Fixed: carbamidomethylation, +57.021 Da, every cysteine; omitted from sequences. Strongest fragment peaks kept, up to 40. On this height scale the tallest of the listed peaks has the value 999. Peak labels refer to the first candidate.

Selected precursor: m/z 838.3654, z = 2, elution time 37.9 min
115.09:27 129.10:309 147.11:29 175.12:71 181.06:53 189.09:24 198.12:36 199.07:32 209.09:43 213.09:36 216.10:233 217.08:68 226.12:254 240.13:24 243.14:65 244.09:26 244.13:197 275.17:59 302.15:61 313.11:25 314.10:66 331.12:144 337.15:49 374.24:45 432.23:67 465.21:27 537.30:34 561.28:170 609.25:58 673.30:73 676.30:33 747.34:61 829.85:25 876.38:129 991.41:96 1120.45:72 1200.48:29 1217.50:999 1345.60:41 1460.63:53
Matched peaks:
175.12 y1
199.07 b2-NH3
216.10 b2
244.09 int(QN(deam))
244.13 int(N(deam)K)
313.11 b3-H2O
314.10 b3-NH3
331.12 b3
432.23 y3
561.28 y4
609.25 y10++
673.30 y11++
676.30 y5
747.34 y6
829.85 precursor-NH3++
876.38 y7
991.41 y8
1120.45 y9
1200.48 y10-NH3
1217.50 y10
1345.60 y11
1460.63 y12
First choice: SQN(deam)KPEDEADEWAR - 0.95
Modifications: deamidation on N3
Calculated monoisotopic mass: 1674.7122 Da
Precursor mass error: +2.4 ppm
Matched intensity: 68%
Cleavages seen: 11 of 13
Protein match: LIM domain-binding protein 3 (LDB3, O75112)
Protein's organism: Homo sapiens
Observed mass: 1674.716 Da
Stretches of unproven order: S1-Q2, W12-A13

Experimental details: The biological source of the sample is Homo sapiens. Sample details: clinical group: histologically normal; time: adult; material: heart; extract: SDS-PAGE gel protein fractionation; method: gel fractionation, LTQ Orbitrap Elite; fraction: 09. Digestion protease: trypsin. Peptide fragmentation: HCD.